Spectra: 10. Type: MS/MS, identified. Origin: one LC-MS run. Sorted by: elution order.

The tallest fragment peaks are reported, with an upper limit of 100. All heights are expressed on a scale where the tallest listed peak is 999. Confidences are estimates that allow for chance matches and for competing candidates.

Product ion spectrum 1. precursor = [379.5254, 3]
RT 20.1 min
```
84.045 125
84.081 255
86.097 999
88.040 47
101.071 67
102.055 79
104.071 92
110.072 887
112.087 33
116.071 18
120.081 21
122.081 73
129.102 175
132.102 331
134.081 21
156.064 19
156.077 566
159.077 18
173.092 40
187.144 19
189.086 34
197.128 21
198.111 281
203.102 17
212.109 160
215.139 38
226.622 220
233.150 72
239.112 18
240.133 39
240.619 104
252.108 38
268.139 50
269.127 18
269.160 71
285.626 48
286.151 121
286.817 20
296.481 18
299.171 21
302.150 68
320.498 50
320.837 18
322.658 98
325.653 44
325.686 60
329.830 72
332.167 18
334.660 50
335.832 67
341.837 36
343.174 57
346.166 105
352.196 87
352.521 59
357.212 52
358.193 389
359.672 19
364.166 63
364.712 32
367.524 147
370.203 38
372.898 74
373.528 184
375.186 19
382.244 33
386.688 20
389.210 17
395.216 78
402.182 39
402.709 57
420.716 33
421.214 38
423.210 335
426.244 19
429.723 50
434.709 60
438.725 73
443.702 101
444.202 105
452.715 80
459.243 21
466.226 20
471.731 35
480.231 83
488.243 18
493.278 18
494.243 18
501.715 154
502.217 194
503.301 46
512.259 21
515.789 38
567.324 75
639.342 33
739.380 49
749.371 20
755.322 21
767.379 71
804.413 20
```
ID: REHM(ox)GQLLH
How sure: very high
Elemental formula: C47H77N17O14S; Calculated monoisotopic mass: 1135.5557 Da; From protein: Eukaryotic translation initiation factor 4 gamma 1 (EIF4G1, Q04637)
Annotation: 84.05 = E-H2O immonium | 86.10 = L/I immonium | 101.07 = Q immonium | 102.06 = E immonium | 110.07 = H immonium | 112.09 = R-NH3 immonium | 156.08 = y1 | 203.10 = b3-H2O^2+ | 212.11 = b3^2+ | 268.14 = b2-H2O | 269.13 = b2-NH3 | 269.16 = y2 | 285.63 = b4^2+ | 286.15 = b2 | 299.17 = internal GQL | 358.19 = precursor-CH4SO^3+ | 382.24 = y3 | 395.22 = a3 | 423.21 = b3 | 434.71 = b7^2+ | 493.28 = y4-NH3 | 567.32 = y5 | 755.32 = b6 | 804.41 = b7-CH4SO

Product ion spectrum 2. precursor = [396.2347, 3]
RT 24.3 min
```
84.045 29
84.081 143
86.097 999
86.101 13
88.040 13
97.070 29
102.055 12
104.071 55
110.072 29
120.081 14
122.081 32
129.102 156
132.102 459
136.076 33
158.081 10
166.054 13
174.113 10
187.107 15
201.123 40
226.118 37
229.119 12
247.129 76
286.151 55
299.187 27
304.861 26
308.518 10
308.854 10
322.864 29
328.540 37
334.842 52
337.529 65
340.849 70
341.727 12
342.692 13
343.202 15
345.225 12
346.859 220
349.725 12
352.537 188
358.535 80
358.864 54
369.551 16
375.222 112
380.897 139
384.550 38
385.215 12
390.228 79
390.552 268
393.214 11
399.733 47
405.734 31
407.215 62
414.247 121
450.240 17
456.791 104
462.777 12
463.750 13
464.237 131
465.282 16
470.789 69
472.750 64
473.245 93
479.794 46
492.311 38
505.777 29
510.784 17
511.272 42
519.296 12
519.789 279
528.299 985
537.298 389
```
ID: KERRKEIDL
How sure: very high
Elemental formula: C50H91N17O16; Calculated monoisotopic mass: 1185.6830 Da; From protein: U5 small nuclear ribonucleoprotein 200 kDa helicase (SNRNP200, O75643)
Annotation: 84.05 = E-H2O immonium | 84.08 = K-NH3 immonium | 86.10 = L/I immonium | 88.04 = D immonium | 102.06 = E immonium | 132.10 = y1 | 229.12 = y2-H2O | 247.13 = y2 | 286.15 = internal ER | 349.73 = b5^2+ | 390.23 = precursor-H2O^3+ | 405.73 = b6-NH3^2+ | 414.25 = b3 | 465.28 = y7^2+ | 470.79 = b7^2+ | 519.30 = b8-H2O^2+ | 519.79 = b8-NH3^2+ | 528.30 = b8^2+

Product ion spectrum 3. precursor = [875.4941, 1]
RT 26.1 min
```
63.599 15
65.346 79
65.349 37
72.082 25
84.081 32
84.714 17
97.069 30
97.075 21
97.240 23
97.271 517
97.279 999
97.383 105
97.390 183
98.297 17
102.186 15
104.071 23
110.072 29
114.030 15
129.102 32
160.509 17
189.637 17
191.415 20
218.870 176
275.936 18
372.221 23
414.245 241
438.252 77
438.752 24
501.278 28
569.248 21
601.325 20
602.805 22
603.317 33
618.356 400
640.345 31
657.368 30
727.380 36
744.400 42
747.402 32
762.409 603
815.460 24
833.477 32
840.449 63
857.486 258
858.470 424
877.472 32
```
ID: KERSGVSL
How sure: very high
Elemental formula: C36H66N12O13; Calculated monoisotopic mass: 874.4872 Da
Annotation: 72.08 = V immonium | 84.08 = K-NH3 immonium | 414.25 = b3 | 501.28 = b4 | 601.33 = y6-NH3 | 618.36 = y6 | 640.35 = b6-NH3 | 657.37 = b6 | 727.38 = b7-NH3 | 744.40 = b7 | 747.40 = y7 | 857.49 = precursor-H2O | 858.47 = precursor-NH3

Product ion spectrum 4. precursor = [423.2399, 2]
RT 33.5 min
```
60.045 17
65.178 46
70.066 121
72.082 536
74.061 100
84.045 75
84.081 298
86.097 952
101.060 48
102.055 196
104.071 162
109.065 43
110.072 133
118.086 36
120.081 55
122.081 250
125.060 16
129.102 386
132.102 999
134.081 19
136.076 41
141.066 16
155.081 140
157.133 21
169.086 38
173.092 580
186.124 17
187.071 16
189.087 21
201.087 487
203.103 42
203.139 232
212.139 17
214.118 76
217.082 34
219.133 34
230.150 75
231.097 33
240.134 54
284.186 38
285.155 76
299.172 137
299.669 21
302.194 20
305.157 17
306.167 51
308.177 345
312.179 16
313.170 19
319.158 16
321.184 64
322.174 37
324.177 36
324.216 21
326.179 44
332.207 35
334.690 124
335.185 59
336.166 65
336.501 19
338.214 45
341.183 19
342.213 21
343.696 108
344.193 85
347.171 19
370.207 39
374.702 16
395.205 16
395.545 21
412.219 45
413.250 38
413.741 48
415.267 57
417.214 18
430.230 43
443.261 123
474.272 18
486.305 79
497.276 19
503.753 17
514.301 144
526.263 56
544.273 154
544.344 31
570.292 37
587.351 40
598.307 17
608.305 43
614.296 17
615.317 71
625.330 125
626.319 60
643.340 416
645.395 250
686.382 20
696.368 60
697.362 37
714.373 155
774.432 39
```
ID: AETKNVAL
How sure: very high
Elemental formula: C36H64N10O13; Calculated monoisotopic mass: 844.4654 Da; From protein: Formin-like protein 3 (FMNL3, Q8IVF7)
Annotation: 72.08 = V immonium | 74.06 = T immonium | 84.05 = E-H2O immonium | 84.08 = K-NH3 immonium | 86.10 = L/I immonium | 102.06 = E immonium | 132.10 = y1 | 173.09 = a2 | 186.12 = internal NV-CO | 201.09 = b2 | 203.10 = internal ET-CO | 203.14 = y2 | 212.14 = internal TK-H2O | 214.12 = internal NV | 230.15 = internal TK | 231.10 = internal ET | 285.16 = internal NVA | 313.17 = b6-H2O^2+ | 322.17 = b6^2+ | 342.21 = internal KNV | 344.19 = internal TKN | 412.22 = b4-H2O | 413.25 = internal KNVA | 430.23 = b4 | 443.26 = internal TKNV | 526.26 = b5-H2O | 544.27 = b5 | 544.34 = y5 | 625.33 = b6-H2O | 626.32 = b6-NH3 | 643.34 = b6 | 645.40 = y6 | 686.38 = a7 | 696.37 = b7-H2O | 714.37 = b7 | 774.43 = y7

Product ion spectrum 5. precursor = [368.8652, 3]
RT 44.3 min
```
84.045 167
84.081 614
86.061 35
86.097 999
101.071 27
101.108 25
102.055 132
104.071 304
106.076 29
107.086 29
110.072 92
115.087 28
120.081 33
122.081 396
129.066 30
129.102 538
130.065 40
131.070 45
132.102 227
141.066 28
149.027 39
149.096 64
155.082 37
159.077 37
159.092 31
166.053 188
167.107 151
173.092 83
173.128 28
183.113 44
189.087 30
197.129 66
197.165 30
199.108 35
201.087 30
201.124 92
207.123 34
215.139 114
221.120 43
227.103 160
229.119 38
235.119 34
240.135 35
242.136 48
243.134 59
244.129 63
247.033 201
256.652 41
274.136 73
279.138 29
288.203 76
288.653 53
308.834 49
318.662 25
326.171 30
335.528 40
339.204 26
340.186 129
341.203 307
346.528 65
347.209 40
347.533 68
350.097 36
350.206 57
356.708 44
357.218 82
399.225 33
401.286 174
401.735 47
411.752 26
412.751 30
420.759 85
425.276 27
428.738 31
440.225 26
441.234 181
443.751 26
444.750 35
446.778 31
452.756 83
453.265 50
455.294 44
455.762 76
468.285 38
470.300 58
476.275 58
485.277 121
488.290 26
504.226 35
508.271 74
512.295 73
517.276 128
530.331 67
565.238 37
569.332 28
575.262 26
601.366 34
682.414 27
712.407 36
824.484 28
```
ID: AERM(ox)AELRL
How sure: very high
Elemental formula: C45H81N15O15S; Calculated monoisotopic mass: 1103.5757 Da; From protein: NFX1-type zinc finger-containing protein 1 (ZNFX1, Q9P2E3)
Annotation: 84.05 = E-H2O immonium | 86.10 = L/I immonium | 102.06 = E immonium | 132.10 = y1 | 173.09 = a2 | 201.09 = b2 | 288.20 = y2 | 347.53 = precursor-CH4SO^3+ | 401.29 = y3 | 420.76 = y7-CH4SO^2+ | 440.23 = b4-CH4SO | 443.75 = y7-H2O^2+ | 452.76 = y7^2+ | 485.28 = y8-CH4SO^2+ | 504.23 = b4 | 508.27 = y8-H2O^2+ | 517.28 = y8^2+ | 530.33 = y4 | 575.26 = b5 | 601.37 = y5

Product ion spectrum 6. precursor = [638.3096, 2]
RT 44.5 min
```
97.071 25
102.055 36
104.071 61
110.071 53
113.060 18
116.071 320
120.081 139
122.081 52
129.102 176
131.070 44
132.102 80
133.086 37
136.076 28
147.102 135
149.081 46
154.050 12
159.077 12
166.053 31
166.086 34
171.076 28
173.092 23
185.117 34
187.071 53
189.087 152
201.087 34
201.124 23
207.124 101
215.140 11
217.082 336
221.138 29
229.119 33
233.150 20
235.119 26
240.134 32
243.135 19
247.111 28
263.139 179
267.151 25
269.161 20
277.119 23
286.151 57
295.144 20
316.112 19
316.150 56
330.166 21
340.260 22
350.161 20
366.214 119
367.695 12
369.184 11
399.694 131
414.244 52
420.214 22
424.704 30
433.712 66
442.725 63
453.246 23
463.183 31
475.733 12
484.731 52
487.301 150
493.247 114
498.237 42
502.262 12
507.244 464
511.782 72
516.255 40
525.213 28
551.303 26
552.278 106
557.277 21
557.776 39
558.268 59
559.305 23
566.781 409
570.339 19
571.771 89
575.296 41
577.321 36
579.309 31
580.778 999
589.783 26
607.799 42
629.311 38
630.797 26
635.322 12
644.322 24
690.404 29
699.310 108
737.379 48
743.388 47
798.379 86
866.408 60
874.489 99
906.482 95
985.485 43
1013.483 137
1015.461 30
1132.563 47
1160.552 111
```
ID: REKHGEEFFP
How sure: very high
Elemental formula: C58H82N16O17; Calculated monoisotopic mass: 1274.6044 Da; From protein: Pre-mRNA-splicing factor SYF2 (SYF2, O95926)
Annotation: 102.06 = E immonium | 110.07 = H immonium | 116.07 = y1 | 120.08 = F immonium | 263.14 = y2 | 286.15 = b2 | 316.11 = internal GEE | 369.18 = b6^2+ | 414.24 = b3 | 424.70 = b7-H2O^2+ | 433.71 = b7^2+ | 463.18 = internal GEEF | 498.24 = b8-H2O^2+ | 507.24 = b8^2+ | 551.30 = b4 | 571.77 = b9-H2O^2+ | 580.78 = b9^2+ | 629.31 = precursor-H2O^2+ | 737.38 = b6 | 866.41 = b7 | 985.49 = a8 | 1013.48 = b8 | 1160.55 = b9

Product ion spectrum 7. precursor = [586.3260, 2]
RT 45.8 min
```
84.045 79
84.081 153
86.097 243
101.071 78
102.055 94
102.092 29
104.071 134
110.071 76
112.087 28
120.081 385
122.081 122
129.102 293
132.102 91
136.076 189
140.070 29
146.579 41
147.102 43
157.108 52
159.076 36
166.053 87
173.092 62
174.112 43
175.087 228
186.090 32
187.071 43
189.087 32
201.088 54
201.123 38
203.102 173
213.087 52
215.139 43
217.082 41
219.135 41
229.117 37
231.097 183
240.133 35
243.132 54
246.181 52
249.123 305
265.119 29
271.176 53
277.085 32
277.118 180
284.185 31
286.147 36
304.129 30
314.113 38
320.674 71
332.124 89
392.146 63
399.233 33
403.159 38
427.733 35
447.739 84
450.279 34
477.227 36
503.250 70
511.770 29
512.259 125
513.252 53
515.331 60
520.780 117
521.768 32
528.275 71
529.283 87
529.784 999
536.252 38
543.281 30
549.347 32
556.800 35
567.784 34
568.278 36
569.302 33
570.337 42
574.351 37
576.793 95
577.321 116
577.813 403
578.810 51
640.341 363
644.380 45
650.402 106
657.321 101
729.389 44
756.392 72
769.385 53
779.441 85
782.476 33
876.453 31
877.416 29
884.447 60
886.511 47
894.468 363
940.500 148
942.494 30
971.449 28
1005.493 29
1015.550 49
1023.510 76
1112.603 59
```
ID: RELEEVQRL
How sure: very high
Elemental formula: C49H86N16O17; Calculated monoisotopic mass: 1170.6357 Da; From protein: Coiled-coil alpha-helical rod protein 1 (CCHCR1, Q8TD31)
Annotation: 84.05 = E-H2O immonium | 86.10 = L/I immonium | 101.07 = Q immonium | 102.06 = E immonium | 112.09 = R-NH3 immonium | 132.10 = y1 | 271.18 = y2-NH3 | 286.15 = b2 | 399.23 = b3 | 511.77 = b8-H2O^2+ | 512.26 = b8-NH3^2+ | 515.33 = y4 | 520.78 = b8^2+ | 528.28 = b4 | 577.32 = precursor-H2O^2+ | 577.81 = precursor-NH3^2+ | 644.38 = y5 | 657.32 = b5 | 756.39 = b6 | 884.45 = b7 | 886.51 = y7 | 1015.55 = y8 | 1023.51 = b8-NH3

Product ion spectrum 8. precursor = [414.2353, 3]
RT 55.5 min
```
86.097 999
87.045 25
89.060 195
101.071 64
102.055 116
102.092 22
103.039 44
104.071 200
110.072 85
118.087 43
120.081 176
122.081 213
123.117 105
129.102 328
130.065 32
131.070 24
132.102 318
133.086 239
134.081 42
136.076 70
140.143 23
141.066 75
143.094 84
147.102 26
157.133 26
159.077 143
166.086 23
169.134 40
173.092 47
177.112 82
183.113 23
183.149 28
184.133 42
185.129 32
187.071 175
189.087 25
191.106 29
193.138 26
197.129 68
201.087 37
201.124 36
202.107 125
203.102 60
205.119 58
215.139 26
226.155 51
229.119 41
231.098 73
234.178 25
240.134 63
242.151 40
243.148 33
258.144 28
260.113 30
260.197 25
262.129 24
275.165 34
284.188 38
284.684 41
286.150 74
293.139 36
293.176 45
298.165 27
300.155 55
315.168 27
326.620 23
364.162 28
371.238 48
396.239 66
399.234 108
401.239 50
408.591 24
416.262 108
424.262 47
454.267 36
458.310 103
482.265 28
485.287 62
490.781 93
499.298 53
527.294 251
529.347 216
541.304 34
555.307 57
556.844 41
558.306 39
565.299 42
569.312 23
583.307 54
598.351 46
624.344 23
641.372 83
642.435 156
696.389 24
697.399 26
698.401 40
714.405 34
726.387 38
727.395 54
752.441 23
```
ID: RELQPKLDEL
How sure: very high
Elemental formula: C54H93N15O18; Calculated monoisotopic mass: 1239.6823 Da; From protein: Golgin subfamily B member 1 (GOLGB1, Q14789)
Annotation: 86.10 = L/I immonium | 101.07 = Q immonium | 102.06 = E immonium | 132.10 = y1 | 286.15 = b2 | 371.24 = a3 | 399.23 = b3 | 424.26 = b7-H2O^2+ | 454.27 = internal PKLD | 482.27 = b8-NH3^2+ | 490.78 = b8^2+ | 499.30 = a4 | 527.29 = b4 | 555.31 = b9^2+ | 583.31 = internal PKLDE | 624.34 = b5 | 696.39 = y6-H2O | 714.41 = y6 | 752.44 = b6

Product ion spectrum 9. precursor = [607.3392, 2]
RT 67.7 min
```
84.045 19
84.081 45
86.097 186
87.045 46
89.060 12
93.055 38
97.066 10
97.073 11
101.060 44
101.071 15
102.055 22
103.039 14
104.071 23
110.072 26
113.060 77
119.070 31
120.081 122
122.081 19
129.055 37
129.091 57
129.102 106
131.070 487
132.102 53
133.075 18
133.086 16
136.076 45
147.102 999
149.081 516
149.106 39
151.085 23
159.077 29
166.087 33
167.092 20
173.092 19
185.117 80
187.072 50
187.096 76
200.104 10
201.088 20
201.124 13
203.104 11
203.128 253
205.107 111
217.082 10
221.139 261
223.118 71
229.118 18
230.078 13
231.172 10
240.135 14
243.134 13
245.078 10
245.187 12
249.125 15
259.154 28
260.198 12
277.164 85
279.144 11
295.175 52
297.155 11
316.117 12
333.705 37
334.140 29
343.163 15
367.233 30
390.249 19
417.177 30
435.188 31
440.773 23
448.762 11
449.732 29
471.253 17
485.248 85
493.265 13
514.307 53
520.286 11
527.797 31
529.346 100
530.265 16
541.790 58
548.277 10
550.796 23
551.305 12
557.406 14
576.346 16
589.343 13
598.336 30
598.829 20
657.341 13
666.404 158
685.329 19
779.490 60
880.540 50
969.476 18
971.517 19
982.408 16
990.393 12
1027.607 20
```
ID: GEFTLHGRAIL
How sure: very high
Elemental formula: C55H88N16O15; Calculated monoisotopic mass: 1212.6615 Da; From protein: Non-structural maintenance of chromosomes element 1 homolog (NSMCE1, Q8WV22)
Annotation: 84.05 = E-H2O immonium | 86.10 = L/I immonium | 102.06 = E immonium | 110.07 = H immonium | 120.08 = F immonium | 132.10 = y1 | 159.08 = a2 | 187.07 = b2 | 245.19 = y2 | 333.71 = y6^2+ | 334.14 = b3 | 390.25 = y7^2+ | 417.18 = b4-H2O | 435.19 = b4 | 440.77 = y8^2+ | 449.73 = b8^2+ | 485.25 = b9^2+ | 514.31 = y9^2+ | 529.35 = y5 | 530.27 = b5-H2O | 541.79 = b10^2+ | 548.28 = b5 | 598.34 = precursor-H2O^2+ | 598.83 = precursor-NH3^2+ | 657.34 = a6 | 666.40 = y6 | 685.33 = b6 | 779.49 = y7 | 880.54 = y8 | 1027.61 = y9

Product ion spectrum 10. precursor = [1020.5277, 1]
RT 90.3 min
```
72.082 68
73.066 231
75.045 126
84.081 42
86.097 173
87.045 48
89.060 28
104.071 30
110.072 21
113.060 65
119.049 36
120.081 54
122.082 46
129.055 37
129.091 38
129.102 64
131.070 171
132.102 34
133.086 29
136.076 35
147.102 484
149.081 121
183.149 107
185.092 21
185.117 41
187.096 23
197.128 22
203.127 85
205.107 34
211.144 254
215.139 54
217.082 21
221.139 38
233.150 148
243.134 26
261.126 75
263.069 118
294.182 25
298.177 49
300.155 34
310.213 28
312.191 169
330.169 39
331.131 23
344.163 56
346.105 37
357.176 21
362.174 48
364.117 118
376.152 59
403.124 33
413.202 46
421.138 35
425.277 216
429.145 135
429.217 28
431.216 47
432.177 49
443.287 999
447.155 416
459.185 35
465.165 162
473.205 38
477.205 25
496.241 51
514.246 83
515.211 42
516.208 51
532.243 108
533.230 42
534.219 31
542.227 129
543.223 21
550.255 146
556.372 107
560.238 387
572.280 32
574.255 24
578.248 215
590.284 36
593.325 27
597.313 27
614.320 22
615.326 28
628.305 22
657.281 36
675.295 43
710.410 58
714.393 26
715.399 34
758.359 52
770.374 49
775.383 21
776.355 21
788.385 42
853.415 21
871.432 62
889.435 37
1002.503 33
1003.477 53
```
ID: M(ox)DTTLPLTL
How sure: very high
Elemental formula: C44H77N9O16S; Calculated monoisotopic mass: 1019.5209 Da; From protein: Prolyl endopeptidase-like (PREPL, Q4J6C6)
Annotation: 86.10 = L/I immonium | 132.10 = y1 | 183.15 = internal LP-CO | 211.14 = internal LP | 215.14 = y2-H2O | 217.08 = internal DT | 233.15 = y2 | 263.07 = b2 | 294.18 = internal TLP-H2O | 312.19 = internal TLP | 364.12 = b3 | 425.28 = y4-H2O | 431.22 = internal DTTL | 443.29 = y4 | 447.16 = b4-H2O | 465.17 = b4 | 550.26 = a5 | 556.37 = y5 | 560.24 = b5-H2O | 578.25 = b5 | 770.37 = b7-H2O | 788.39 = b7 | 871.43 = b8-H2O | 889.44 = b8

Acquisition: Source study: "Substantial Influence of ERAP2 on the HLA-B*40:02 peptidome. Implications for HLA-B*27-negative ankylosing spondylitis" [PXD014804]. Organism: Homo sapiens. Sample conditions: strain: HMy2.C1R transfected with HLA-B*40:02; material: B lymphoblastoid cells; extract: HLA class I-bound peptides (W6/32 immunoaffinity, acid elution). These are peptides measured without any protease digest. Instrument = Q Exactive; fragmentation = HCD.